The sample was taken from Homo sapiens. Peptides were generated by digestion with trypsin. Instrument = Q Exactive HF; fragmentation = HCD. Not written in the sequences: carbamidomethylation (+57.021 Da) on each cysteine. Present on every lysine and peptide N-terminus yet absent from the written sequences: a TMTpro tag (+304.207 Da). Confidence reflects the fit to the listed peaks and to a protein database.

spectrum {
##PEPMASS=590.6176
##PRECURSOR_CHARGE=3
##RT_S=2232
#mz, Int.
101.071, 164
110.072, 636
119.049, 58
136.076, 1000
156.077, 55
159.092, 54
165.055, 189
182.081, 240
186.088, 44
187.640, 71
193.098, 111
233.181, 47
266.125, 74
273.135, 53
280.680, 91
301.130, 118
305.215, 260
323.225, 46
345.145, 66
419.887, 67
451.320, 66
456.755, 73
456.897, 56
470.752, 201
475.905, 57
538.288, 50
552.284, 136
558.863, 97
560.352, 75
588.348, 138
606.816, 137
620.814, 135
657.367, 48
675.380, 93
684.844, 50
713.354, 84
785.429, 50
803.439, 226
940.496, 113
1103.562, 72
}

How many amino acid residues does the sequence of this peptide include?
Residue count: 11.

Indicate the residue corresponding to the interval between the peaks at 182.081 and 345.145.
The peaks are 163.064 apart, matching tyrosine (Y) with residue mass 163.063.

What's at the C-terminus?
Tyrosine [Y].

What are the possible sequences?
PWSQHYHQGYY - high

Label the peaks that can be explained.
101.071  imm(Q)
110.072  imm(H)
136.076  imm(Y)
159.092  imm(W)
182.081  y1+
186.088  int QG
266.125  int QH
273.135  int HY-CO
301.130  int HY
305.215  tag ion
345.145  y2+
470.752  b5++
552.284  b6++
560.352  a2+
588.348  b2+
620.814  b7++
657.367  b3-H2O+
675.380  b3+
684.844  b8++
713.354  b9++
785.429  b4-H2O+
803.439  b4+
940.496  b5+
1103.562  b6+

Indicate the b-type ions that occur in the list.
b2, b3, b4, b5, b6, b7, b8 and b9.

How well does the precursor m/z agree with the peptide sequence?
The expected m/z is 590.6167, making the error +1.5 ppm.

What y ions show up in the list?
y1 and y2.

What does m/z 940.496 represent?
The peak at m/z 940.496 is assigned to b5+, which represents the first 5 residues (PWSQH), charge 1+.